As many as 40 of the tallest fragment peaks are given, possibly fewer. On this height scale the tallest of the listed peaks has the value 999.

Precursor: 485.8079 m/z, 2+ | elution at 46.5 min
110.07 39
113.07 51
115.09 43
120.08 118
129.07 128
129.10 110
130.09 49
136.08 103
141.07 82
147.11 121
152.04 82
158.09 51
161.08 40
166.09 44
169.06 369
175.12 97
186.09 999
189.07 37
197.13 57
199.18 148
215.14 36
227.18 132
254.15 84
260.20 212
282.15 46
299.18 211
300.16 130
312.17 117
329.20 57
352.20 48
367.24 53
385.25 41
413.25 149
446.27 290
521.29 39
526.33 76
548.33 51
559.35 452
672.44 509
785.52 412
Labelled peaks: 147.11 -> y1 +K, 260.20 -> y2 +L, 446.27 -> y4 +GE, 559.35 -> y5 +I, 672.44 -> y6 +I, 785.52 -> y7 +I, 186.09 -> b2 +GQ, 299.18 -> b3 +I, 129.10 -> y1-H2O, 130.09 -> y1-NH3, 169.06 -> b2-NH3, 282.15 -> b3-NH3, 158.09 -> a2, 199.18 -> internal II-CO, 227.18 -> internal II, 300.16 -> internal IGE, 413.25 -> internal IIGE
Best candidate: GQIIIGELK - 99%
Mods: none
Elemental formula: C44H79N11O13
Explained intensity: 74%
Cleavages seen: 6 of 8
Neutral mass: 969.601 Da

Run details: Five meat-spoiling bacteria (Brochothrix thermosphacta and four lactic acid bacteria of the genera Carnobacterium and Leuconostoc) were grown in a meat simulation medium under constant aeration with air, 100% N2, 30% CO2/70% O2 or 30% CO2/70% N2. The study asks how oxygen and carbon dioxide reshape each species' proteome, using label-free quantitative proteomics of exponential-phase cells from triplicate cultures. Sample details: material: bacterial cells; medium: meat simulation medium; time: exponential growth phase. The proteins had been digested by trypsin. Mass spectrometer: Q Exactive HF-X. Fragmentation method: HCD.